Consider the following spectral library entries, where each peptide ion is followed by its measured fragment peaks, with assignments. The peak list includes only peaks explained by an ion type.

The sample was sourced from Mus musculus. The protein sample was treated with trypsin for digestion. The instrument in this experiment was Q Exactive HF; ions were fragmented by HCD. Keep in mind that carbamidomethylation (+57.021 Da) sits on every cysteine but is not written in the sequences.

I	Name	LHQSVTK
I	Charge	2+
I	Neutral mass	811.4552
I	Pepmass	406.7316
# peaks
129.102 754 "y1-H2O"
130.086 559 "y1-NH3"
147.112 842 "y1"
187.107 48 "SV internal"
198.086 84 "QS-H2O internal"
201.122 20 "VT internal"
216.097 98 "QS internal"
223.154 381 "a2"
230.149 212 "y2-H2O"
248.159 454 "y2"
251.149 1000 "b2"
266.123 258 "HQ internal"
297.155 176 "QSV-H2O internal"
315.164 95 "QSV internal"
335.144 47 "HQS-H2O internal"
341.186 51 "y6-H2O++"
347.228 48 "y3"
350.191 898 "y6++"
353.155 80 "HQS internal"
379.207 178 "b3"
416.212 61 "QSVT internal"
448.227 83 "b4-H2O"
452.221 115 "HQSV internal"
466.237 105 "b4"
537.314 20 "a5"
544.305 213 "y5-H2O"
545.291 308 "y5-NH3"
547.296 82 "b5-H2O"
562.316 448 "y5"
565.312 27 "b5"
699.375 156 "y6"
$$$$
Estimated probability: 0.99